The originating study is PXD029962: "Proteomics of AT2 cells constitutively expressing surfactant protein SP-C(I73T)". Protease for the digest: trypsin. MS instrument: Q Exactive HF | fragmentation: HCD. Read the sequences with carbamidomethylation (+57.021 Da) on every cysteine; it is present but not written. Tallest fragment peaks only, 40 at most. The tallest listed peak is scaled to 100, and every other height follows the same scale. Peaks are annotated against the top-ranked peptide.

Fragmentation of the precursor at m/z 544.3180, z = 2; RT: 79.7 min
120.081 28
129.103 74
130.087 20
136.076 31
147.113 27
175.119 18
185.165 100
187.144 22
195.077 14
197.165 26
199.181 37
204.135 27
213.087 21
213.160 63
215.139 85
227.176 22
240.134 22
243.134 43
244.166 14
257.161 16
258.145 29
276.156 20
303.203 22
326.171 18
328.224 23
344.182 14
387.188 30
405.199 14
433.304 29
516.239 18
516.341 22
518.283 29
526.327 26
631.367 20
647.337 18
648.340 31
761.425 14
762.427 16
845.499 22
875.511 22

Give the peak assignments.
{"147.113": "y1+ +K", "276.156": "y2+ +E", "405.199": "y3+ +E", "518.283": "y4+ +L", "631.367": "y5+ +L", "845.499": "y7+ +TL", "243.134": "b2+ +IE", "344.182": "b3+ +T", "129.103": "y1-H2O+", "130.087": "y1-NH3+", "258.145": "y2-H2O+", "387.188": "y3-H2O+", "326.171": "b3-H2O+", "215.139": "a2+", "328.224": "int(TLL)"}

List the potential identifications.
1. IETLLLEEK 99%

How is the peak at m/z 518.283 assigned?
That's y4+ at m/z 518.283, in other words the last 4 residues (LEEK), charge 1+.

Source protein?
Oxygen-regulated protein 1 (Rp1, A0A140LHJ6), residues 850 to 858.

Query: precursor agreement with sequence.
A theoretical m/z of 544.3159 puts the error at +3.9 ppm.

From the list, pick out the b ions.
b2 and b3.